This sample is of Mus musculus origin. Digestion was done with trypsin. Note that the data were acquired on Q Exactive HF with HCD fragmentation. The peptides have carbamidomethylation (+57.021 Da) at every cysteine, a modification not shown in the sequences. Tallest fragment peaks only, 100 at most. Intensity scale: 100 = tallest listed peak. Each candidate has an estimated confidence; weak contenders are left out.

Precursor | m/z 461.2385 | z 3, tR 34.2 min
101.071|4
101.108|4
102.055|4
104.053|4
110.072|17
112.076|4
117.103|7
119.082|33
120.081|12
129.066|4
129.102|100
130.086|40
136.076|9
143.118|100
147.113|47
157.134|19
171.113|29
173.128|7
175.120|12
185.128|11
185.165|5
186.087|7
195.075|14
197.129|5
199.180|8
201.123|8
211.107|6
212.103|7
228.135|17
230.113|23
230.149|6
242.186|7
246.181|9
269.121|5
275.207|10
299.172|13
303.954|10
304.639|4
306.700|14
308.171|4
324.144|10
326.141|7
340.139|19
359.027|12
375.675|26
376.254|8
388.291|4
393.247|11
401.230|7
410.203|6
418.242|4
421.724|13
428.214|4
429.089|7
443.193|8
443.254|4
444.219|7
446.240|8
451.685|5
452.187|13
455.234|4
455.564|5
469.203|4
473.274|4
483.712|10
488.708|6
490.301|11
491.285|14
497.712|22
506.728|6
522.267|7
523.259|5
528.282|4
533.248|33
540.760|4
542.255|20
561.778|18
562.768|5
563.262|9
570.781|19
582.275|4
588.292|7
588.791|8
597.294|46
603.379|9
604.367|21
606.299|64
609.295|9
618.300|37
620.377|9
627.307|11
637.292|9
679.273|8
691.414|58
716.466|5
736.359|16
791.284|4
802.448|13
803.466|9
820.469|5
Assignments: 129.102 = y1-H2O | 143.118 = a2 | 606.299 = y11^2 | 147.113 = y1 | 597.294 = y11-H2O^2 | 130.086 = y1-NH3 | 618.300 = b12^2 | 171.113 = b2 | 604.367 = y5 | 570.781 = y10^2 | 561.778 = y10-H2O^2 | 228.135 = int. AGV | 299.172 = b4 | 275.207 = y2 | 609.295 = b12-H2O^2 | 679.273 = b7 | 455.564 = p-NH3^3 | 388.291 = y3 | 102.055 = E immonium | 455.234 = p-H2O^3 | 101.108 = K immonium
Candidate peptides: {"GLAGVENVSELKK plus a calcium ion in place of two protons (+37.947 Da), site not determined": "high, 90%"}
From protein: Glycogen phosphorylase, muscle form (Pygm, Q9WUB3)